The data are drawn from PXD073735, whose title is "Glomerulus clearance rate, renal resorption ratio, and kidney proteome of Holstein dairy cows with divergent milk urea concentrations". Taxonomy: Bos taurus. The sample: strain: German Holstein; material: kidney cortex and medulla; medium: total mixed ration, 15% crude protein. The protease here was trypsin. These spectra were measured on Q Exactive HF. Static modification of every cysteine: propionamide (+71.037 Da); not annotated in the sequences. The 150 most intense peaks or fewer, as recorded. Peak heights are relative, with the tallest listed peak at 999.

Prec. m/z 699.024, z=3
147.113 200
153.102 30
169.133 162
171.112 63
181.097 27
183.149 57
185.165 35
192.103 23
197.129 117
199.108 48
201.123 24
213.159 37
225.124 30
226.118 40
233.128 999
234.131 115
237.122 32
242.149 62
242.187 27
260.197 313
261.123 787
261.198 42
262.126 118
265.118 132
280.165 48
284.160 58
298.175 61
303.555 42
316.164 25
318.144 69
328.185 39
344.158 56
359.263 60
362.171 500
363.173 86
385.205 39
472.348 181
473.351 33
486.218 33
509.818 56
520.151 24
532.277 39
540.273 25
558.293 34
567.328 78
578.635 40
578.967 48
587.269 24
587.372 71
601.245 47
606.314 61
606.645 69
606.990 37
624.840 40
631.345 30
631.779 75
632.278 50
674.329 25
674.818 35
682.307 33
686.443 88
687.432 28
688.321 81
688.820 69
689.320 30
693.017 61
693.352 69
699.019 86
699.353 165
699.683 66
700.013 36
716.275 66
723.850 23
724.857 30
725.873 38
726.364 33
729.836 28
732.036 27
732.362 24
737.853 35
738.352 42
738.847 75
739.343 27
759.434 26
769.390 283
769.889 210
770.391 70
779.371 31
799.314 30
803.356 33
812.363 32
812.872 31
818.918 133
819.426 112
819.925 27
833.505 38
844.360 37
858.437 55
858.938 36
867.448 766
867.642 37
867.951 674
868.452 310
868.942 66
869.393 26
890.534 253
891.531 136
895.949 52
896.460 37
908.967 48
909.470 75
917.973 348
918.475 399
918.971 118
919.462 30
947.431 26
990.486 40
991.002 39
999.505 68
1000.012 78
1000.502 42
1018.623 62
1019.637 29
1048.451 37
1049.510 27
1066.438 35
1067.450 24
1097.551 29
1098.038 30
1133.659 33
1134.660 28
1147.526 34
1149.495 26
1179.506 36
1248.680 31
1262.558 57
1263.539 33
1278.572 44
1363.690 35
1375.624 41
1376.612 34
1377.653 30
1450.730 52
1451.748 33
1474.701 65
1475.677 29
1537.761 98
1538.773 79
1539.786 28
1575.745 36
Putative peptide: PYTPVSSDDDKGFVDLVIK
Confidence: 0.99
Modified residues: none | Elemental formula: C95H147N21O32 | Explained intensity: 81% | Species: Bos taurus | Residues the ladder does not order: none
Marked peaks: y1 (147.11); internal-PV-CO (169.13); internal-TP-CO (171.11); internal-TP-H2O (181.10); internal-LV-CO (185.17); internal-PV (197.13); internal-TP (199.11); internal-LV (213.16); a2 (233.13); a2 isotope (234.13); internal-YT-CO (237.12); y2-H2O (242.19); y2 (260.20); b2 (261.12); y2 isotope (261.20); b2 isotope (262.13); internal-YT (265.12); internal-TPV-H2O (280.17); internal-PVS (284.16); internal-TPV (298.18); internal-VDL (328.19); b3-H2O (344.16); y3 (359.26); b3 (362.17); b3 isotope (363.17); internal-TPVS (385.21); y4 (472.35); y4 isotope (473.35); internal-PVSSD (486.22); y9(2+) (509.82); b5-H2O (540.27); b5 (558.29); y10(2+) (567.33); y16(3+) (578.64); y16(3+) isotope (578.97); y5 (587.37); internal-PVSSDD (601.25); y11(2+) (624.84); b12(2+) (631.78); b12(2+) isotope (632.28); y6 (686.44); p-H2O(3+) (693.02); p-H2O(3+) isotope (693.35); p(3+) (699.02); p(3+) isotope (699.35); p(3+) 2nd isotope (699.68); p(3+) 3rd isotope (700.01); y13(2+) (725.87); y14(2+) (769.39); y14(2+) isotope (769.89); y14(2+) 2nd isotope (770.39); b15-H2O(2+) (803.36); b15(2+) (812.36); b15(2+) isotope (812.87); y15(2+) (818.92); y15(2+) isotope (819.43); y15(2+) 2nd isotope (819.93); y7 (833.51); y16-H2O(2+) (858.44); y16-H2O(2+) isotope (858.94); y16(2+) (867.45); y16(2+) isotope (867.95); y16(2+) 2nd isotope (868.45); y8 (890.53); y8 isotope (891.53); y17-H2O(2+) (908.97); y17-NH3(2+) (909.47); y17(2+) (917.97); y17(2+) isotope (918.48); y17(2+) 2nd isotope (918.97); y18-H2O(2+) (990.49); y18-NH3(2+) (991.00); y18(2+) (999.51); y18(2+) isotope (1000.01); y9 (1018.62); y10 (1133.66); y10 isotope (1134.66); y11 (1248.68); b12 (1262.56); y12 (1363.69); y13 (1450.73); y14 (1537.76); y14 isotope (1538.77); y14 2nd isotope (1539.79)